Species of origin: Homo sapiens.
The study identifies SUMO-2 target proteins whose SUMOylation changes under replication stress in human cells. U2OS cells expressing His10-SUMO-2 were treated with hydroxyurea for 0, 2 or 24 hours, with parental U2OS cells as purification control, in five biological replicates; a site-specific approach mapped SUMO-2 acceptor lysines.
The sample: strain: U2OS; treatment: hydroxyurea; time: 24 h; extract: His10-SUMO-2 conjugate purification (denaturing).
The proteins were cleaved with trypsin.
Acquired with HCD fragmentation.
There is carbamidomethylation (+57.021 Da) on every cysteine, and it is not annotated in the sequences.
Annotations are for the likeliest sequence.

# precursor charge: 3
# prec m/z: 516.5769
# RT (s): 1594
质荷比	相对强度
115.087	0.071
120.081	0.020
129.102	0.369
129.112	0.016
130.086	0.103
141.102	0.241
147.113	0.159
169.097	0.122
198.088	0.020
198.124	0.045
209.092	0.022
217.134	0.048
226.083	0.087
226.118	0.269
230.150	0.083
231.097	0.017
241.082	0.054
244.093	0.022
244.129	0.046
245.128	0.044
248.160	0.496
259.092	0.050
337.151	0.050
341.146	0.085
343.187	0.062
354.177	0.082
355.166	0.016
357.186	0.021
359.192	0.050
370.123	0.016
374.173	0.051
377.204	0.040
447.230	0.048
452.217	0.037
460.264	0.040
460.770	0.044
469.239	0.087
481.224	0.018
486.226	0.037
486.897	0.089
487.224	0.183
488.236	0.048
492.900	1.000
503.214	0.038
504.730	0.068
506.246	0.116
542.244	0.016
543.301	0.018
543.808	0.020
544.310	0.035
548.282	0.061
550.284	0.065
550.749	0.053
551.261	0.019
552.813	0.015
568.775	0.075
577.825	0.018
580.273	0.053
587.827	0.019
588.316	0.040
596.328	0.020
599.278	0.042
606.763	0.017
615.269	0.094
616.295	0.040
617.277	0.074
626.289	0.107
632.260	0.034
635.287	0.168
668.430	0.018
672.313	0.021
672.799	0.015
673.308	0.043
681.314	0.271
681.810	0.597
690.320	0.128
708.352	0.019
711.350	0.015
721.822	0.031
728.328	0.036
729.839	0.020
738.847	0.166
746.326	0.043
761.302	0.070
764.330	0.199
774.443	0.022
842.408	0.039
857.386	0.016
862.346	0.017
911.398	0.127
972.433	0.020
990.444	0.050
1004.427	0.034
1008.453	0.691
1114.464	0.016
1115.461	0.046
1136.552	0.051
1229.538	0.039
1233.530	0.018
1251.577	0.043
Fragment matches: 120.081 [immonium F] | 129.102 [y1-H2O+] | 130.086 [y1-NH3+] | 141.102 [a2+] | 147.113 [y1+] | 169.097 [b2+] | 198.124 [internal PQ-CO] | 217.134 [internal PF-CO] | 226.118 [internal PQ] | 230.150 [y2-H2O+] | 231.097 [internal ET] | 241.082 [internal EE-H2O] | 244.093 [internal QD] | 244.129 [internal DK] | 245.128 [internal PF] | 248.160 [y2+] | 259.092 [internal EE] | 341.146 [internal PQD] | 359.192 [y3-H2O+] | 374.173 [internal PFE] | 377.204 [y3+] | 469.239 [internal PQDK] | 488.236 [y4-H2O+] | 492.900 [y12+++] | 503.214 [internal PFEE] | 504.730 [y8++] | 506.246 [y4+] | 568.775 [y9++] | 617.277 [y5-H2O+] | 626.289 [y10++] | 632.260 [internal PFEEE] | 635.287 [y5+] | 681.314 [y11-H2O++] | 681.810 [y11-NH3++] | 690.320 [y11++] | 729.839 [y12-H2O++] | 738.847 [y12++] | 746.326 [y6-H2O+] | 761.302 [internal PFEEEE] | 764.330 [y6+] | 911.398 [y7+] | 990.444 [y8-H2O+] | 1008.453 [y8+] | 1136.552 [y9+] | 1251.577 [y10+]
Candidate peptides:
- APQDKPFEEEETK (confident)
Calculated monoisotopic mass: 1546.7151 Da | Mass error: -4.0 ppm | Intensity explained: 76% | Bonds covered: 12 of 12 | Residues the ladder does not order: none